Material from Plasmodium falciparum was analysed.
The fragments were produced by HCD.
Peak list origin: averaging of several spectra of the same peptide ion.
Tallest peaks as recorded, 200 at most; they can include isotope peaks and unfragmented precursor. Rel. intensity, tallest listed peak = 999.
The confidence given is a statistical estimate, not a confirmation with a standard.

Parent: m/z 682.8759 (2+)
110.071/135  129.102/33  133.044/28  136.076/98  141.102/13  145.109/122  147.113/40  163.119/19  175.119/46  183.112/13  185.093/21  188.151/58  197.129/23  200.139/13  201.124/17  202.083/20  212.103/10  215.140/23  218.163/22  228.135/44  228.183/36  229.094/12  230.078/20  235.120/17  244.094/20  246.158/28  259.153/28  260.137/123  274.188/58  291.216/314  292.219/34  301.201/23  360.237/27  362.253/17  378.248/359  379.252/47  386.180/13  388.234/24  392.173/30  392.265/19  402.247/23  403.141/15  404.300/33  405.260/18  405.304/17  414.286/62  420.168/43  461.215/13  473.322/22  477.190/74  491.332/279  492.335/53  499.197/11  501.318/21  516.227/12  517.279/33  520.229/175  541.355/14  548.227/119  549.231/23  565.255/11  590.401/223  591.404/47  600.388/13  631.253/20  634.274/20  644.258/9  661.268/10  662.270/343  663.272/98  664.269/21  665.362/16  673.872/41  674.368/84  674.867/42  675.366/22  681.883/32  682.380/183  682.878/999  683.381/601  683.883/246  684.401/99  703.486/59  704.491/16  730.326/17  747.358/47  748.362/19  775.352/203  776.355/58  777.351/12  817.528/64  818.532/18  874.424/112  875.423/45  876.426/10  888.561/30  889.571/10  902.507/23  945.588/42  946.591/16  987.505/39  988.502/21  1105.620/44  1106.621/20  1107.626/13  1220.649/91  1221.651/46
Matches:
* (itraq4)-DC(cam)GANIVLSK(itraq4): confident
Mods: an iTRAQ 4-plex tag on the N-terminus, carbamidomethylation on C2 and an iTRAQ 4-plex tag on K10; Calculated monoisotopic mass: 1363.7373 Da; Share of listed intensity explained: 78%; Source protein: T-complex protein 1 subunit eta (MAL3P3.6, O77323); Stretches of unproven order: none
Peak identities: 133.044 = immonium C(cam) | 145.109 = tag ion | 183.112 = int LS-H2O | 200.139 = int NI-CO | 201.124 = int LS | 228.135 = int NI | 260.137 = b1 | 274.188 = y1-NH3 | 291.216 = y1 | 292.219 = y1 M+1 | 360.237 = y2-H2O | 378.248 = y2 | 379.252 = y2 M+1 | 392.173 = a2 | 403.141 = int C(cam)GAN | 420.168 = b2 | 473.322 = y3-H2O | 477.190 = b3 | 491.332 = y3 | 492.335 = y3 M+1 | 520.229 = a4 | 548.227 = b4 | 549.231 = b4 M+1 | 590.401 = y4 | 591.404 = y4 M+1 | 634.274 = a5 | 644.258 = b5-H2O | 662.270 = b5 | 663.272 = b5 M+1 | 664.269 = b5 M+2 | 673.872 = precursor-H2O++ | 674.368 = precursor-NH3++ | 674.867 = precursor-NH3++ M+1 | 675.366 = precursor-NH3++ M+2 | 682.878 = precursor++ | 683.381 = precursor++ M+1 | 683.883 = precursor++ M+2 | 703.486 = y5 | 704.491 = y5 M+1 | 747.358 = a6 | 748.362 = a6 M+1 | 775.352 = b6 | 776.355 = b6 M+1 | 777.351 = b6 M+2 | 817.528 = y6 | 818.532 = y6 M+1 | 874.424 = b7 | 875.423 = b7 M+1 | 876.426 = b7 M+2 | 888.561 = y7 | 889.571 = y7 M+1 | 945.588 = y8 | 946.591 = y8 M+1 | 987.505 = b8 | 988.502 = b8 M+1 | 1105.620 = y9 | 1106.621 = y9 M+1 | 1107.626 = y9 M+2